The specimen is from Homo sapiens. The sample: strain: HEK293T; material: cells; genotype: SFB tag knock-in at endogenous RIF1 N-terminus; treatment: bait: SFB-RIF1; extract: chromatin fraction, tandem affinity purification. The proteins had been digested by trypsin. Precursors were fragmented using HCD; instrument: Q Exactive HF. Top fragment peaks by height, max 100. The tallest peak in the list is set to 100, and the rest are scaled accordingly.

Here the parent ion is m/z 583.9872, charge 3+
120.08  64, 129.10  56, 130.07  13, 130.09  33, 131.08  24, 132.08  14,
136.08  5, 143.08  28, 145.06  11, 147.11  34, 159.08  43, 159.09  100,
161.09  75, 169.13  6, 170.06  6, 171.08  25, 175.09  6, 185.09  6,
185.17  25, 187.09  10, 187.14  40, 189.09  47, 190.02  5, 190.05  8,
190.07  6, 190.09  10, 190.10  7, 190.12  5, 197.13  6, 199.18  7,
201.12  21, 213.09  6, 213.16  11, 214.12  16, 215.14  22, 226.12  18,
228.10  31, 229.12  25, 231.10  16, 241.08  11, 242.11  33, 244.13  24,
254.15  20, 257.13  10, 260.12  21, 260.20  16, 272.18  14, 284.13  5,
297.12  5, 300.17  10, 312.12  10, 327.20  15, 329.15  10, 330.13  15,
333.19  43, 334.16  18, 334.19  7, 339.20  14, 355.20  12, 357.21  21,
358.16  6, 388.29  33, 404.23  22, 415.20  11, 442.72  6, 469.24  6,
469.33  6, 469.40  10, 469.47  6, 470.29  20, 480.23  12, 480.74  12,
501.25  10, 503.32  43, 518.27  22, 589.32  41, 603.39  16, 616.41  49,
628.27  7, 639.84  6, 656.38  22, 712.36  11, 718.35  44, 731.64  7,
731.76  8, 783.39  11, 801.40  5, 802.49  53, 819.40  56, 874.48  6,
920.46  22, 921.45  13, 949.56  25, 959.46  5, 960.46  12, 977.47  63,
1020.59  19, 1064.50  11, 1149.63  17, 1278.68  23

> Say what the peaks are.
y1 +K 147.11, y2 +I 260.20, y3 +K 388.29, y4 +D 503.32, y5 +I 616.41, y6 +W 802.49, y7 +F 949.56, y8 +A 1020.59, y9 +E 1149.63, y10 +E 1278.68, y10^2 639.84, b2 +TG 159.08, b3 +T 260.12, b8 801.40, y1-18 129.10, y1-17 130.09, b3-18 242.11, b4-18 355.20, b7-18 712.36, b8-18 783.39, a2 131.08, internal-EEA-18 312.12, internal-EEA 330.13, internal-IDK 357.21, internal-VEE 358.16, internal-WID 415.20, immonium F 120.08, immonium W 159.09

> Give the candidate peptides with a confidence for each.
TGTLVEEAFWIDKIK
Posterior probability: 99%